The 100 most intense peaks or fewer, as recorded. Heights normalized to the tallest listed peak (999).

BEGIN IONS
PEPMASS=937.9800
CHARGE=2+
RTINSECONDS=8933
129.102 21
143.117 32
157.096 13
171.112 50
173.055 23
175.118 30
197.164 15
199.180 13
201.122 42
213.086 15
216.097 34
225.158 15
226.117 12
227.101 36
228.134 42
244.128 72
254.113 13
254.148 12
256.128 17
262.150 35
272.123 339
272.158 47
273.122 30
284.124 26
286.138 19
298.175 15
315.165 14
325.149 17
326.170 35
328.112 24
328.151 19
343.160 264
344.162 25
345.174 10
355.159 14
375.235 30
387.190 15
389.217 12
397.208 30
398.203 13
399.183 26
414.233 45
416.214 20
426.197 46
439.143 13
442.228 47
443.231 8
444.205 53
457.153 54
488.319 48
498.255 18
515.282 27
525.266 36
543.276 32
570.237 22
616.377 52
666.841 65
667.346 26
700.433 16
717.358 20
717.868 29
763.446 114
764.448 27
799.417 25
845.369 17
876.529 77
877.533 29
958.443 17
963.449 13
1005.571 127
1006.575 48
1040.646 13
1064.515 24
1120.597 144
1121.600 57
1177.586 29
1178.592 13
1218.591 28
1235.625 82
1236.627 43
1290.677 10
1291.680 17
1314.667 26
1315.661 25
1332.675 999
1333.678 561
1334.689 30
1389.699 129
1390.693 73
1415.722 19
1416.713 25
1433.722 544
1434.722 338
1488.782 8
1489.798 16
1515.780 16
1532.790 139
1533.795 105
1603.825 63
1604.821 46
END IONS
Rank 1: none found

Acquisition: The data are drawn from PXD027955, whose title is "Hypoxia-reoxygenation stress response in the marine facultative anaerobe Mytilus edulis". Sample species: Mytilus edulis. Conditions of this sample: material: digestive gland mitochondria; extract: phosphoprotein enrichment; treatment: hypoxia-reoxygenation (10 min anoxia, 15 min reoxygenation). Proteins were proteolysed with trypsin. Measured on Q Exactive.